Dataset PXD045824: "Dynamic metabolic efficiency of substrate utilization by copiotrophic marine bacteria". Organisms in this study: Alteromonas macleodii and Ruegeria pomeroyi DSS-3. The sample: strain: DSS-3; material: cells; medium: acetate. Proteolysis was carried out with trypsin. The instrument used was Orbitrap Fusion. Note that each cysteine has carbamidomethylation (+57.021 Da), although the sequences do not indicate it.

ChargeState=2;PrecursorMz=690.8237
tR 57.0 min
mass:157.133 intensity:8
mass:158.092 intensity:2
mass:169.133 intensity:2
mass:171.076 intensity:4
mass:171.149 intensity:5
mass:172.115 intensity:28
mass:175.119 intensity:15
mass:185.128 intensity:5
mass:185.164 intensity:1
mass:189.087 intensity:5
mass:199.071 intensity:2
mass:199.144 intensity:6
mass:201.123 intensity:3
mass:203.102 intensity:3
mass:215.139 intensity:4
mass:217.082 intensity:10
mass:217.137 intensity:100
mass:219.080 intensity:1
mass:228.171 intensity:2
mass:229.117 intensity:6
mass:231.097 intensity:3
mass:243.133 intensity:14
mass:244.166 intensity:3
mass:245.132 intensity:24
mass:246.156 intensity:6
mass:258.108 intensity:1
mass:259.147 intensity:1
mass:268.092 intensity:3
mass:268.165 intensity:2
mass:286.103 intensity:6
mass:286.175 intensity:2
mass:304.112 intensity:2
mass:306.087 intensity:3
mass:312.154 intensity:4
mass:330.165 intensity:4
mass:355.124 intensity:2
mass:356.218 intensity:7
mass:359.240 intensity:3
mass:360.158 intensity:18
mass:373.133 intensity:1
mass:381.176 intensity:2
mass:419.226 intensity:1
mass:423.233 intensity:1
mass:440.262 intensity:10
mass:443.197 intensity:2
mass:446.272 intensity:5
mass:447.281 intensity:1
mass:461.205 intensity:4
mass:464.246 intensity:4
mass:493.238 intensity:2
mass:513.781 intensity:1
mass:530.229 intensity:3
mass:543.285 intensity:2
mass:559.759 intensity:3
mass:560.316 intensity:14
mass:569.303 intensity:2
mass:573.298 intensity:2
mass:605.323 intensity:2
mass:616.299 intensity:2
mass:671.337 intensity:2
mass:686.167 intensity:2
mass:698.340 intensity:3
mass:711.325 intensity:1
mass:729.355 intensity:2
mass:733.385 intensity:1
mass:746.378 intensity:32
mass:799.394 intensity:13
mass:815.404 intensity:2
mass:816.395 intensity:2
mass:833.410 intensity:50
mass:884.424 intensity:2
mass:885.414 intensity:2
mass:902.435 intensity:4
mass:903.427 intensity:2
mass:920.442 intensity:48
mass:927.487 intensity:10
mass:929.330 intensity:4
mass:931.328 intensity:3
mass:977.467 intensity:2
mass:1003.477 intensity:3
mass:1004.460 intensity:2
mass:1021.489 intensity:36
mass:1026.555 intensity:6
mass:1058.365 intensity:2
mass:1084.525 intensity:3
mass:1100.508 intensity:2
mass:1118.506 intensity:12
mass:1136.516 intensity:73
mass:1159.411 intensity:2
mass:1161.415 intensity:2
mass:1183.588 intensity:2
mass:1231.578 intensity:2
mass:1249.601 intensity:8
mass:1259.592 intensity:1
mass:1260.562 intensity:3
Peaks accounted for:
- y1 +R, 175.12
- y2 +A, 246.16
- y3 +L, 359.24
- y4 +S, 446.27
- y5 +N, 560.32
- y7 +GE, 746.38
- y8 +S, 833.41
- y9 +S, 920.44
- y10 +T, 1021.49
- y11 +D, 1136.52
- y12 +L, 1249.60
- b2 +ML, 245.13
- b3 +D, 360.16
- b4 +T, 461.21
- y1-NH3, 158.09
- y5-NH3, 543.29
- y7-NH3, 729.36
- y8-H2O, 815.40
- y9-H2O, 902.44
- y10-H2O, 1003.48
- y10-NH3, 1004.46
- y11-H2O, 1118.51
- y11-H2O^2+, 559.76
- y12-H2O^2+, 616.30
- b4-H2O, 443.20
- b5-H2O, 530.23
- a2, 217.14
- internal LA-CO, 157.13
- internal TS-H2O, 171.08
- internal LA, 185.13
- internal TS, 189.09
- internal DT-H2O, 199.07
- internal SL, 201.12
- internal DT, 217.08
- internal LD, 229.12
- internal DTS-H2O, 286.10
- internal DTS, 304.11
- internal LDT-H2O, 312.15
- internal LDT, 330.17
Candidate: MLDTSSGENSLAR (99%)
Formula: C54H93N17O23S
Theoretical neutral mass: 1379.6351 Da
Mass error: -1.6 ppm
Source protein: Capsular polysaccharide export inner-membrane protein, BexC/CtrB/KpsE family (kpsE, Q5LUV4)
Protein's organism: Ruegeria pomeroyi
Probably mixed in: LEIVKTEEPPAR/2 at m/z 691.39, with b2 243.13, b3 356.22, y4 440.26, y5 569.30, y7 799.39, y8 927.49, y9 1026.56